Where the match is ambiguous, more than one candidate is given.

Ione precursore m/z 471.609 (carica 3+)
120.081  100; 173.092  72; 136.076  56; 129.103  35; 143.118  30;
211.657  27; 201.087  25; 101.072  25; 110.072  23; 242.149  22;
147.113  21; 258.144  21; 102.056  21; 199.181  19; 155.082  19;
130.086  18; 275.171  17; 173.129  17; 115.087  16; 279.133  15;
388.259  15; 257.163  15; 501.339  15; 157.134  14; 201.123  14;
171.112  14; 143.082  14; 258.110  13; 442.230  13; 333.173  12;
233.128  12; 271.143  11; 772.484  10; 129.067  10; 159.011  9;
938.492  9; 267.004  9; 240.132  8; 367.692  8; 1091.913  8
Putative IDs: {"AEGIAAQATVLIQK": "99%"}
Calculated monoisotopic mass: 1411.8035 Da | Matched intensity: 44% | Bond coverage: 8 of 13 | Protein match: 2-C-methyl-D-erythritol 2,4-cyclodiphosphate synthase (ispF, Q06756) | Species: Bacillus subtilis | Precursor neutral mass: 1411.805 Da | Order taken from the database: A1-E2, I4-A5, A6-Q7, A8-V10
Assigned peaks: y(1) (147.113), y(2) (275.171), y(3) (388.259), y(4) (501.339), y(7) (772.484), b(2) (201.087), b(3) (258.110), b(5) (442.230), y(1)-H2O (129.103), y(1)-NH3 (130.086), y(2)-H2O (257.163), y(2)-NH3 (258.144), a(2) (173.092), int GIA (242.149), int AAQ (271.143), Q immonium (101.072), E immonium (102.056)

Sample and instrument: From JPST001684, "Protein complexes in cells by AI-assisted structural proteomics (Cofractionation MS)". Organism(s): Bacillus subtilis subsp. subtilis str. 168. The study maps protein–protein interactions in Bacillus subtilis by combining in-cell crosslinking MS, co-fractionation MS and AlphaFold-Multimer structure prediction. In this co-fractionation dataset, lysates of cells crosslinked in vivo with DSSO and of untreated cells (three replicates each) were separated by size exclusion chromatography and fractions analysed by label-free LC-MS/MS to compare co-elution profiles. Experimental condition: strain: 168. The protease here was trypsin. The instrument used was Q Exactive.